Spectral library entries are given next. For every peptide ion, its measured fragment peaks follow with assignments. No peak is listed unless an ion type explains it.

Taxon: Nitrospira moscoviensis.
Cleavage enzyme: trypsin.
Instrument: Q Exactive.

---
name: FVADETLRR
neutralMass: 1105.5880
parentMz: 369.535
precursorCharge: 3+
mass: [84.045, 86.097, 102.055, 112.087, 120.080, 143.117, 158.092, 159.076, 171.112, 175.118, 187.071, 219.148, 247.143, 273.178, 314.192, 328.693, 337.699, 386.701, 395.212, 427.276, 430.731, 480.265, 500.278, 528.323, 657.362, 772.390]
rel_int: [2, 10, 3, 6, 100, 3, 2, 3, 2, 23, 5, 23, 2, 7, 2, 4, 25, 2, 4, 3, 32, 11, 1, 4, 3, 3]
ann: ["immonium E-H2O", "immonium L/I", "immonium E", "immonium R-NH3", "immonium F", "int. VA-CO", "y_1-NH3", "int. AD-CO", "int. VA", "y_1", "int. AD", "a_2", "b_2", "y_4++", "y_2-NH3", "y_5-H2O++", "y_5++", "y_6-NH3++", "y_6++", "y_3-NH3", "y_7++", "y_8++", "int. ETLR", "y_4-NH3", "y_5-NH3", "y_6-NH3"]
Certainty: 99%

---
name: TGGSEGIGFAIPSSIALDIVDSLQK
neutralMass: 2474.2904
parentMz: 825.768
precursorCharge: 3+
mass: [173.128, 185.091, 185.127, 198.087, 201.122, 229.117, 254.113, 257.160, 258.142, 272.123, 275.171, 276.134, 285.118, 300.155, 388.256, 413.240, 456.245, 471.184, 475.287, 584.268, 590.315, 602.278, 689.381, 802.465, 859.397, 877.408, 917.489, 972.476, 990.474, 1030.573, 1101.613, 1243.578, 1485.793]
rel_int: [32, 18, 25, 14, 36, 22, 79, 22, 38, 23, 24, 15, 12, 18, 18, 13, 23, 16, 47, 22, 50, 15, 63, 36, 50, 45, 100, 36, 58, 58, 56, 18, 19]
ann: ["int. SI-CO", "int. PS", "int. AI", "b_3-H2O", "int. SI", "int. LD", "int. PSS-H2O", "y_2-H2O", "y_2-NH3", "int. PSS", "y_2", "int. GFA", "b_4-H2O", "int. EGI", "y_3", "int. IALD", "int. PSSIA", "b_6-H2O", "y_4", "b_7-H2O", "y_5", "b_7", "y_6", "y_7", "b_10-H2O", "b_10", "y_8", "b_11-H2O", "b_11", "y_9", "y_10", "b_14-H2O", "y_14"]
Certainty: 99%

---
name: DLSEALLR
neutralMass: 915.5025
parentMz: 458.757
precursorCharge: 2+
mass: [84.045, 86.097, 88.040, 102.054, 175.119, 201.122, 229.117, 288.118, 472.322, 601.361, 688.397]
rel_int: [5, 71, 6, 3, 36, 100, 10, 8, 17, 5, 49]
ann: ["immonium E-H2O", "immonium L/I", "a_1", "immonium E", "y_1", "a_2", "b_2", "int. SEA", "y_4", "y_5", "y_6"]
Certainty: 90%

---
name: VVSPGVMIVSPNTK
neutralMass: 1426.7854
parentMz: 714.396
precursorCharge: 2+
mass: [104.053, 129.102, 130.086, 147.112, 171.148, 199.143, 242.113, 254.148, 313.152, 341.178, 385.189, 459.253, 546.286, 645.354, 758.431, 889.474, 1045.568]
rel_int: [24, 89, 28, 43, 100, 92, 53, 58, 26, 24, 40, 88, 77, 55, 38, 78, 30]
ann: ["immonium M", "y_1-H2O", "y_1-NH3", "y_1", "a_2", "b_2", "int. SPG", "int. PGV", "int. PNT", "int. VSPG", "int. PGVM", "y_4", "y_5", "y_6", "y_7", "y_8", "y_10"]
Certainty: 99%